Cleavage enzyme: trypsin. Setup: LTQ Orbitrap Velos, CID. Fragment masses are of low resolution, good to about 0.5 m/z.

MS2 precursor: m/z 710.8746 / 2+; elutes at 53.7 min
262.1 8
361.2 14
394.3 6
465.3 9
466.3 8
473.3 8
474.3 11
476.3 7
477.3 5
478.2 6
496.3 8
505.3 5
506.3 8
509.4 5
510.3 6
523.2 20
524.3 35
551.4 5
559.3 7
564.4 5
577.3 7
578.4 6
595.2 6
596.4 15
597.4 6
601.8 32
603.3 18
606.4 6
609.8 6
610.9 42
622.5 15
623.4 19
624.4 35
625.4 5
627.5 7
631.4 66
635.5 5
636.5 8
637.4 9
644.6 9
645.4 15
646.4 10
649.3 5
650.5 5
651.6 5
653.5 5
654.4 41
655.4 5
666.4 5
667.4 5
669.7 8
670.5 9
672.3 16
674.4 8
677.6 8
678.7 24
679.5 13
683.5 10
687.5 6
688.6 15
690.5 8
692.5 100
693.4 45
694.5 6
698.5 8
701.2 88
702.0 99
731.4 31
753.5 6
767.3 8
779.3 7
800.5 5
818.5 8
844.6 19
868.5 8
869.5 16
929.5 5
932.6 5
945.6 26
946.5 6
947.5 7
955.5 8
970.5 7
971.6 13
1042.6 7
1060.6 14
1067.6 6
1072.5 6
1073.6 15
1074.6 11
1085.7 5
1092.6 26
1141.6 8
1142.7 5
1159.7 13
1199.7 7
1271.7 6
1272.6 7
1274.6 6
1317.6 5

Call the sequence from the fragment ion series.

At charge 2+, a precursor m/z of 710.8746 gives a neutral mass of 1419.735 Da.

y ions: C-terminus first, starting mass water plus a proton (19.018):
y2 262.1: +243.1 = a gap, perhaps D + K/Q, or E + N, or G + W, or R + S
y3 361.2: +99.1 = V
y4 474.3: +113.1 = L/I
y5 603.3: +129.0 = E
y6 731.4: +128.1 = K/Q
y7 844.6: +113.2 = L/I
y8 945.6: +101.0 = T
y9 1092.6: +147.0 = possibly F, or M(+15.99)
What remains between the final y ion and the whole peptide (MH+)? 328.1 = a gap, not read here

b ladder as read from the N-terminus, with a proton (1.007) as the base:
b? 476.3: +475.3 = a gap, not read here
b? 577.3: +101.0 = T
b? 690.5: +113.2 = L/I
b? 818.5: +128.0 = K/Q
b? 947.5: +129.0 = E
b? 1060.6: +113.1 = L/I
b? 1159.7: +99.1 = V
b? 1274.6: +114.9 = D
Last b ion to MH+ minus water: 128.1 = K/Q

From these steps alone: <328.1><147.0>TL(K/Q)ELVD(K/Q). Mass does not tell L from I, so L stands for either.

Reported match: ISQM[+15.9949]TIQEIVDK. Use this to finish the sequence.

Gap 328.1 -> ISQ (328.175)
Gap 147.0 -> M[+15.9949] (147.035)
The peptide's calculated mass is 1419.728 Da.

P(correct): 0.99
Explained peaks:
y2 262.1
y3 361.2
y8++ 473.3
y4 474.3
b4 476.3
b5-H2O 559.3
b5 577.3
y10-H2O++ 601.8
y5 603.3
y10++ 610.9
y11++ 654.4
b6-H2O 672.3
b6 690.5
precursor-H2O++ 702.0
y6 731.4
b7-H2O 800.5
b7 818.5
y7 844.6
b8-H2O 929.5
y8 945.6
y8 13C 946.5
b8 947.5
b9-H2O 1042.6
b9 1060.6
y9 1092.6
b10-H2O 1141.6
b10 1159.7
b11 1274.6